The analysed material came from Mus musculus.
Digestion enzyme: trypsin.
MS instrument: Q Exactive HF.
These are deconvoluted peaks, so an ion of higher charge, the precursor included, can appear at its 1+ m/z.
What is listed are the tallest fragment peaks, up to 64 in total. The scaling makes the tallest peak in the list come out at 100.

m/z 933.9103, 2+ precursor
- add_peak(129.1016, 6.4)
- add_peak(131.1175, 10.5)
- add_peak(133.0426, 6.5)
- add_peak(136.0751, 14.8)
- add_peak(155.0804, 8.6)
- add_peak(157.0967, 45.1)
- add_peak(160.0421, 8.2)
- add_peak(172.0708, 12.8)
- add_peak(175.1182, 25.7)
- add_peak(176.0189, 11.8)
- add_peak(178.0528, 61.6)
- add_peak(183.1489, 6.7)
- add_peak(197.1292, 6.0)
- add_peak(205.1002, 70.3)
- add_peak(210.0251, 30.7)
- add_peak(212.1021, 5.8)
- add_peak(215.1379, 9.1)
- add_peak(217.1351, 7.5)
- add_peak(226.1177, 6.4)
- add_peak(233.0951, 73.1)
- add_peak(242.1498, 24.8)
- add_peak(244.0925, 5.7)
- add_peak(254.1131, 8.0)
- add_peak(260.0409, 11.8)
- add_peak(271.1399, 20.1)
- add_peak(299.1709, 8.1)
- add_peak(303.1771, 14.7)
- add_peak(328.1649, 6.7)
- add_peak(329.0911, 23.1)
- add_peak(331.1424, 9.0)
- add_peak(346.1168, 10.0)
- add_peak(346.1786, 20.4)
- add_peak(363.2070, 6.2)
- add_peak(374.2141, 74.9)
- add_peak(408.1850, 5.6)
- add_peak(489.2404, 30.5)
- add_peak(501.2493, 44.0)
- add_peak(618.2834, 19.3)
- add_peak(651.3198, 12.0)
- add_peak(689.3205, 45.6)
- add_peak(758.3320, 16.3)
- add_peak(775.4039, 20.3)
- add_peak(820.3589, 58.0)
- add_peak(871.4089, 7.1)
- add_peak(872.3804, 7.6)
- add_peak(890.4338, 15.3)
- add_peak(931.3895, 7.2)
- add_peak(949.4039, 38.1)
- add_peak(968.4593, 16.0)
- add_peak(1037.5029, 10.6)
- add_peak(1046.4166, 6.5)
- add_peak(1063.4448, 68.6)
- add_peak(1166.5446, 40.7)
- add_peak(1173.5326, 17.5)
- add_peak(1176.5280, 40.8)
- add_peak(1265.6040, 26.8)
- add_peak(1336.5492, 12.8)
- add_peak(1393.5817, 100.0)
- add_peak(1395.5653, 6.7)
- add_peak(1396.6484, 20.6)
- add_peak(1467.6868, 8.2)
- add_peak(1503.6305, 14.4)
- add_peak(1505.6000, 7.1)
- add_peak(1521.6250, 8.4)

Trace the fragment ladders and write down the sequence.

Precursor neutral mass is 1865.806 Da (m/z 933.9103, charge state 2+).

y ions read from the C-terminal end; the starting point is water plus a proton (19.018):
y1 175.1182: +156.1004 = R
y2 303.1771: +128.0589 = Q
y3 374.2141: +71.0370 = A
y4 489.2404: +115.0263 = D
y5 618.2834: +129.0430 = E
y6 689.3205: +71.0371 = A
y7 820.3589: +131.0384 = M
y8 949.4039: +129.0450 = E
y9 1063.4448: +114.0409 = N
y10 1176.5280: +113.0832 = L/I
y11 1336.5492: +160.0212 = C(+57.02)
y12 1393.5817: +57.0325 = G
y13 1521.6250: +128.0433 = Q
Delta mass, final y ion to intact peptide (MH+): 345.19 = an unassigned stretch

Take a proton (1.007) as the start and read the b series from the N-terminus:
b2 233.0951: +232.0878 = perhaps M + T (order unknown)
b3 346.1786: +113.0835 = L/I

So far the sequence reads <232.0878>LQGC[+57.0215]LNEMAEDAQR, with masses in place of the unread parts. I and L are not distinguished.

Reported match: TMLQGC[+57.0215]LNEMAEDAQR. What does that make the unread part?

232.0878 = TM (calculated 232.088)
Calculated mass 1865.807 Da; observed 1865.806 Da.

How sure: firm
Annotated peaks: y1 (175.1182), y2 (303.1771), y3 (374.2141), y4 (489.2404), y5 (618.2834), y6 (689.3205), y7 (820.3589), y8 (949.4039), y9 (1063.4448), y10 (1176.5280), y11 (1336.5492), y12 (1393.5817), y13 (1521.6250), b2 (233.0951), b3 (346.1786), y8-H2O (931.3895), y9-NH3 (1046.4166), y13-H2O (1503.6305), b3-H2O (328.1649), a2 (205.1002), LQ internal (242.1498), NE internal (244.0925), LQG internal (299.1709), GC[+57.0215]L internal (331.1424), QGC[+57.0215] internal (346.1168), imm(C(cam)) (133.0426)